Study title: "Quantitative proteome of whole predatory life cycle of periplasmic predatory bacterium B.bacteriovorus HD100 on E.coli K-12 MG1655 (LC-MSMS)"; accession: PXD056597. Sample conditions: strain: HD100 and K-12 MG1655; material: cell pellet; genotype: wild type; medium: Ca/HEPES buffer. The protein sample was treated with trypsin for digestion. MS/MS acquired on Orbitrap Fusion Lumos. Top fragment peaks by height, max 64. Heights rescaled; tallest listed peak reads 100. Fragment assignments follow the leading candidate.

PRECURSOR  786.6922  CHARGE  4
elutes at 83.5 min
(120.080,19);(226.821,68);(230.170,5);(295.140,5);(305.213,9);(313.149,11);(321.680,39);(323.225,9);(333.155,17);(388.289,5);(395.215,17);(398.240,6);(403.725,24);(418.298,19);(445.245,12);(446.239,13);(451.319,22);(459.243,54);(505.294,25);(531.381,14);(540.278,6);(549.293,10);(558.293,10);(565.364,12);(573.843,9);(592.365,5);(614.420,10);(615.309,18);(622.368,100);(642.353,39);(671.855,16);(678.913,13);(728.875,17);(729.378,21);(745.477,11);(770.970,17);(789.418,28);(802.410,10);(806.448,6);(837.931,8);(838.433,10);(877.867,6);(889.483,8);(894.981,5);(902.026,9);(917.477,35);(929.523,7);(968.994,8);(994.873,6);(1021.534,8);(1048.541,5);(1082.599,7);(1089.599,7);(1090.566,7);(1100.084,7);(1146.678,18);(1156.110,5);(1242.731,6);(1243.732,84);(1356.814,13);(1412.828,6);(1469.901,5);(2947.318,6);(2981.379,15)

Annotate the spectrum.
1146.68 = y(7) | 573.84 = y(7)²⁺ | 1243.73 = y(8) | 622.37 = y(8)²⁺ | 1356.81 = y(9) | 678.91 = y(9)²⁺ | 1469.90 = y(10) | 770.97 = y(11)²⁺ | 505.29 = b(2) | 642.35 = b(3) | 321.68 = b(3)²⁺ | 789.42 = b(4) | 395.22 = b(4)²⁺ | 917.48 = b(5) | 459.24 = b(5)²⁺ | 558.29 = b(7)²⁺ | 615.31 = b(8)²⁺ | 671.86 = b(9)²⁺ | 728.88 = b(10)²⁺ | 802.41 = b(11)²⁺ | 837.93 = b(12)²⁺ | 549.29 = b(7)-H2O²⁺ | 889.48 = a(5) | 295.14 = internal PTN-H2O | 313.15 = internal PTN | 333.16 = internal NFA | 446.24 = internal INFA | 540.28 = internal PTNIN | 120.08 = immonium F | 305.21 = intact tag | 729.38 = b(10)²⁺+i | 838.43 = b(12)²⁺+i

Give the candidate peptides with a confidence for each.
[TMTpro]-AEHFQPTNINFALLPPLAEK[TMTpro]ER
Estimated confidence: 0.99